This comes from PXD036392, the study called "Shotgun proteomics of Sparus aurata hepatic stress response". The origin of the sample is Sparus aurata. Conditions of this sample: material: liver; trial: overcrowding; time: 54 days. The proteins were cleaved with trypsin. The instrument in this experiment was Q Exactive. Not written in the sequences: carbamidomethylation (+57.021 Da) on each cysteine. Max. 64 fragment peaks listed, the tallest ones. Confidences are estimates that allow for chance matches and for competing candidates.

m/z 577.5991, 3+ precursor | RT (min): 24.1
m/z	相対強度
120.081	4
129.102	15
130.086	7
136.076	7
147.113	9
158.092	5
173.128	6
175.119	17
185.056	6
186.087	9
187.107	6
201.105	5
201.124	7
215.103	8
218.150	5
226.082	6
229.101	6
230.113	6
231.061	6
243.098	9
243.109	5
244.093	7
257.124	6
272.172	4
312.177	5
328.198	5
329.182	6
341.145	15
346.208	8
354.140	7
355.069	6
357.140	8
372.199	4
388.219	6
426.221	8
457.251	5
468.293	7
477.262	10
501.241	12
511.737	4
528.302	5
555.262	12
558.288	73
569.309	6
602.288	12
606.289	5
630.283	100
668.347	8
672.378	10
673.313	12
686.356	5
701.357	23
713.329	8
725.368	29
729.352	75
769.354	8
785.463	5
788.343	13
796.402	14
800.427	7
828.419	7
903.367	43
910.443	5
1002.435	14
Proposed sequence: SRGAEEVVDDDPDQAK (prob. 99%)
Modified residues: none | Formula: C69H111N21O31 | Calculated monoisotopic mass: 1729.7755 Da | Mass error: -0.0 ppm | Share of listed intensity explained: 63% | Cleavages seen: 11 of 15 | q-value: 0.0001 | Taxon: Sparus aurata | Measured neutral mass: 1729.775 Da
Marked peaks: y1-H2O 129.102; y1-NH3 130.086; y1 147.113; internal VD-CO 187.107; y2-NH3 201.124; internal VD 215.103; y2 218.150; internal DD 231.061; internal DQ 244.093; y3-H2O 328.198; y3-NH3 329.182; internal PDQ 341.145; y3 346.208; b4 372.199; b5 501.241; y5 558.288; a6 602.288; b6 630.283; y6 673.313; a7 701.357; b7 729.352; y7 788.343; a8 800.427; b8 828.419; y8 903.367; y9 1002.435